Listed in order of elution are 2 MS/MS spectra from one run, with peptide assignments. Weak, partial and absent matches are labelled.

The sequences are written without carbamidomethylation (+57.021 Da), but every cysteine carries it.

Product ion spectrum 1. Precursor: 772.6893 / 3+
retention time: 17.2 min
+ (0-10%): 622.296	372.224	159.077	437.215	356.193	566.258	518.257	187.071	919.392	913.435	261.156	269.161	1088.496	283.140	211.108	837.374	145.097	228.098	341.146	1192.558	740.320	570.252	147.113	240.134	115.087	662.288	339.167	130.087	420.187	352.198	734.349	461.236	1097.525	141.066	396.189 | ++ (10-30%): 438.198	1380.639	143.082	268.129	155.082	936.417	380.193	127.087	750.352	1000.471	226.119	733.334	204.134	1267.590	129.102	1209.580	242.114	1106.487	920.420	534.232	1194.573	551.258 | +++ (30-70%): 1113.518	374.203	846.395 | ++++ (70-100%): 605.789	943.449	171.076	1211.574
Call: GEPGPQGNAGAP(+15.99)GPP(+15.99)GPP(+15.99)GASGSP(+15.99)GGK (likely, 75%); else another sequence or form (unlikely, 25%)
Ion assignments:
127.087  int PG-CO
129.102  y_1-H2O
130.087  y_1-NH3
143.082  int P(+15.99)G-CO
147.113  y_1
155.082  int PG
159.077  a_2
171.076  int P(+15.99)G
187.071  b_2
204.134  y_2
211.108  int PP(+15.99)
226.119  int PQ
228.098  int P(+15.99)GG
242.114  int GAP(+15.99)
261.156  y_3
268.129  int P(+15.99)GP
283.140  int GPQ
339.167  int AP(+15.99)GP
341.146  b_4
356.193  y_4-H2O
374.203  y_4
380.193  int PGPQ
420.187  b_5-H2O
437.215  int PGPQG
438.198  b_5
461.236  y_5
518.257  y_6
551.258  int PGPQGN
566.258  b_6
605.789  y_14 2+
846.395  y_10
919.392  b_11-NH3
936.417  b_11
943.449  y_11
1000.471  y_12
1106.487  b_13
1113.518  y_13
1192.558  y_14-H2O
1267.590  y_15
1380.639  y_16

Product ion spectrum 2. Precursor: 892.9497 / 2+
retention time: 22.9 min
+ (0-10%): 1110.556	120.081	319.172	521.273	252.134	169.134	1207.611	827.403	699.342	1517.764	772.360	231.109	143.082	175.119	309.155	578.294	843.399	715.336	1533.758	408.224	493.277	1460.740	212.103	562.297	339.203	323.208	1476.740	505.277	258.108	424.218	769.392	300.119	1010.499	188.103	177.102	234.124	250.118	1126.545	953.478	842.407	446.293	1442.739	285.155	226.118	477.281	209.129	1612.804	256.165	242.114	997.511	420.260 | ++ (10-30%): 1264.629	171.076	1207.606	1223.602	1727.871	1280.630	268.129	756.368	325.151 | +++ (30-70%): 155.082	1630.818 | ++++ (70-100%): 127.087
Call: GPP(+15.99)GPVGPP(+15.99)GLAGPPGESGR (likely, 65%); else GPP(+15.99)GPVGPPGLAGPP(+15.99)GESGR (unlikely, 5%); else another sequence or form (unlikely, 30%)
Ion assignments (top candidate):
127.087  a_2
143.082  int P(+15.99)G-CO
155.082  b_2
171.076  int P(+15.99)G
175.119  y_1
226.118  int AGP
250.118  b_3-H2O
252.134  int GPP
268.129  b_3
309.155  int GPPG
319.172  y_3
325.151  b_4
339.203  int LAGP
424.218  int P(+15.99)GPVG
493.277  a_6
521.273  b_6
578.294  b_7
699.342  y_7
756.368  y_8
827.403  y_9
997.511  y_11
1110.556  y_12
1207.606  y_13
1264.629  y_14
1442.739  y_16-H2O
1460.740  y_16
1517.764  y_17
1612.804  y_18-H2O
1630.818  y_18
1727.871  y_19

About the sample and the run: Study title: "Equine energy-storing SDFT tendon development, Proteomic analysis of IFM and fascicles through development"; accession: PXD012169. The sample originates from Equus caballus. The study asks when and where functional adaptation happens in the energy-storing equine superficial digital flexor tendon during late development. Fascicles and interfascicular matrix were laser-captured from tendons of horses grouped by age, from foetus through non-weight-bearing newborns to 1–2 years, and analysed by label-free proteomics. The sample: material: superficial digital flexor tendon fascicles; time: 1-2 years. Cleaved with trypsin. The instrument used was Q Exactive.